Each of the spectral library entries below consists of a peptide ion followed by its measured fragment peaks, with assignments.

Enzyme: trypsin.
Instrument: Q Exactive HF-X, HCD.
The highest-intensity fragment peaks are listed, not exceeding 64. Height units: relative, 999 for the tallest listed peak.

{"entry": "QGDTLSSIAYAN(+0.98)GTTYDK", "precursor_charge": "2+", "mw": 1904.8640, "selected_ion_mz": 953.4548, "peak_mz": [101.0728, 129.1041, 147.1149, 186.0902, 187.1465, 244.1687, 262.1437, 274.1071, 283.1078, 284.0908, 301.1187, 367.1296, 369.1819, 384.1561, 385.1408, 387.1949, 402.1682, 425.2092, 452.2207, 455.1032, 470.2321, 480.2161, 487.2579, 497.2434, 498.2270, 515.2523, 526.2588, 567.2488, 584.2764, 585.2616, 602.2870, 627.3050, 636.2732, 653.2981, 654.2849, 671.3063, 684.3297, 689.3209, 766.3846, 767.3726, 784.3924, 798.3735, 799.3588, 856.4225, 869.4128, 870.3980, 914.9285, 935.4573, 935.9448, 943.9586, 944.4500, 1032.4773, 1033.4641, 1103.5164, 1104.5032, 1216.6077, 1217.5907, 1303.6370, 1304.6223, 1390.6696, 1391.6558, 1449.7711, 1450.7701, 1504.7469], "y": [93, 103, 147, 125, 91, 136, 190, 105, 98, 112, 263, 301, 101, 171, 584, 85, 197, 183, 194, 158, 140, 328, 96, 155, 388, 188, 173, 154, 120, 239, 86, 100, 128, 94, 115, 109, 613, 92, 104, 150, 128, 110, 662, 83, 169, 570, 110, 95, 85, 145, 527, 188, 584, 326, 999, 102, 290, 125, 391, 220, 693, 104, 139, 117], "ion": ["a1", "y1-H2O", "y1", "b2", "", "", "y2", "internal-GDT", "b3-H2O", "b3-NH3", "b3", "", "", "b4-H2O", "b4-NH3", "internal-GDTL", "b4", "y3", "", "", "", "", "a5", "b5-H2O", "b5-NH3", "b5", "y4", "", "b6-H2O", "b6-NH3", "b6", "y5", "", "", "", "b7-H2O", "y6", "b7", "", "", "b8-H2O", "", "y7", "b9-NH3", "", "y8", "", "", "", "", "precursor-H2O^2", "", "y9", "", "y10", "", "y11", "", "y12", "", "y13", "", "", "y14"]}
P(correct): 0.98

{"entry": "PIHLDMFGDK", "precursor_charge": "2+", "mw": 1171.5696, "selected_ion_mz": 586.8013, "peak_mz": [110.0732, 115.0885, 120.0828, 129.1042, 130.0883, 136.0778, 143.0838, 143.1198, 147.1151, 157.1356, 173.1309, 175.1216, 183.1520, 185.1312, 185.1671, 187.1463, 199.1834, 201.1263, 211.1476, 215.1421, 223.1585, 226.1221, 229.1218, 231.0647, 244.1330, 246.1834, 251.1536, 258.1118, 262.1435, 279.1482, 283.1473, 287.1397, 288.2076, 300.9208, 302.1028, 309.1856, 319.1635, 348.2104, 378.1358, 386.2094, 481.7307, 538.2665, 543.2645, 548.3116, 576.3179, 597.2756, 619.3499, 692.8876, 712.3057, 732.4362, 750.4013, 759.4338, 760.4380, 807.9169, 816.3438, 825.3927, 831.5065, 843.4335, 886.4916, 959.6078, 962.4523, 1043.6305, 1074.6361, 1075.5771], "y": [582, 911, 703, 916, 325, 239, 552, 201, 534, 139, 146, 188, 581, 100, 89, 126, 99, 193, 111, 95, 103, 142, 101, 102, 144, 119, 242, 82, 168, 87, 94, 115, 167, 83, 120, 231, 110, 121, 196, 102, 999, 115, 121, 241, 107, 134, 540, 107, 253, 510, 91, 100, 146, 256, 83, 398, 235, 142, 149, 105, 440, 135, 120, 82], "ion": ["Imm-H", "", "Imm-F", "y1-H2O", "y1-NH3", "", "", "", "y1", "", "", "", "a2", "", "", "", "", "", "b2", "", "", "", "", "", "y2-H2O", "", "", "", "y2", "", "", "", "", "", "", "", "y3", "b3", "", "", "y8^2", "y9^2", "", "", "b5", "y5", "", "", "y6", "", "", "", "", "", "", "y7", "", "", "", "", "y8", "", "", ""]}
P(correct): 0.99